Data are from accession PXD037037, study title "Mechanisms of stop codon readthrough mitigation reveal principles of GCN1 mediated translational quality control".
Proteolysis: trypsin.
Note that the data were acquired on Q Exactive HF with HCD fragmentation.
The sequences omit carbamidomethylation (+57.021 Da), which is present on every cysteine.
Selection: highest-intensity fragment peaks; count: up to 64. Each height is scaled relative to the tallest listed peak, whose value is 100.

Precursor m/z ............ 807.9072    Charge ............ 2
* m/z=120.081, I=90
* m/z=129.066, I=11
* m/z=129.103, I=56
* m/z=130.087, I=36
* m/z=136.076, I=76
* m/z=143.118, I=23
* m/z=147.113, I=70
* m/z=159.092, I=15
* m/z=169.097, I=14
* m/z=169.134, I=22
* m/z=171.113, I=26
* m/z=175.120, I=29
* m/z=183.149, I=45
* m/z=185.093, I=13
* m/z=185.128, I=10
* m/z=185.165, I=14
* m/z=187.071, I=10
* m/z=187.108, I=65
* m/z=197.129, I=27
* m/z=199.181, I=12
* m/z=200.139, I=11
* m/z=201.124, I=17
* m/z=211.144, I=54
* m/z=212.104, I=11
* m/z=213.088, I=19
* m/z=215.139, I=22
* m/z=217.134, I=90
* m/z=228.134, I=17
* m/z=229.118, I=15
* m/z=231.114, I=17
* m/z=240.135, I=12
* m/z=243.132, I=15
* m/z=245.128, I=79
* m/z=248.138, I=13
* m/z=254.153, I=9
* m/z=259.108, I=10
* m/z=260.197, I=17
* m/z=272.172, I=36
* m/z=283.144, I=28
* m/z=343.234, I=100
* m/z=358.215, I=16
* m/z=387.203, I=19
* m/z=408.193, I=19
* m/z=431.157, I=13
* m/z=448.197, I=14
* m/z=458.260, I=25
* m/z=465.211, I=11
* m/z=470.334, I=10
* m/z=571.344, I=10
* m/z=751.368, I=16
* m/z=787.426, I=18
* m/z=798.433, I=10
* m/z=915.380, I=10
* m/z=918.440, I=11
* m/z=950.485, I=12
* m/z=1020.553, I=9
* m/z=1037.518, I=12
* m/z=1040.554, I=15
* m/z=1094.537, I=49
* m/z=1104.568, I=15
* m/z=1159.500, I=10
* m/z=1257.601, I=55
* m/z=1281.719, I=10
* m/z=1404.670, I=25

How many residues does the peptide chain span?
Residues: 14.

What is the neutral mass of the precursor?
Using (m/z − 1.00728) × 2, the mass is 1613.800 Da.

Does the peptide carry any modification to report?
No, none to report.

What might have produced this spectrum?
IPFYGSYSEIDPVK
Reliability: 99%
Alternative assignments: none

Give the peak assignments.
120.08 is imm(F) | 129.10 is y1-H2O | 130.09 is y1-NH3 | 136.08 is imm(Y) | 147.11 is y1 | 169.13 is int. PV-CO | 183.15 is a2 | 185.09 is int. DP-CO | 197.13 is int. PV | 201.12 is int. ID-CO | 211.14 is b2 | 213.09 is int. DP | 215.14 is int. EI-CO | 217.13 is int. PF-CO | 229.12 is int. ID | 243.13 is int. EI | 245.13 is int. PF | 343.23 is y3 | 358.22 is b3 | 408.19 is int. PFY | 458.26 is y4 | 465.21 is int. PFYG | 571.34 is y5 | 751.37 is y13 2+ | 787.43 is y7 | 950.49 is y8 | 1037.52 is y9 | 1094.54 is y10 | 1257.60 is y11 | 1404.67 is y12

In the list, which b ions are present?
b2 and b3.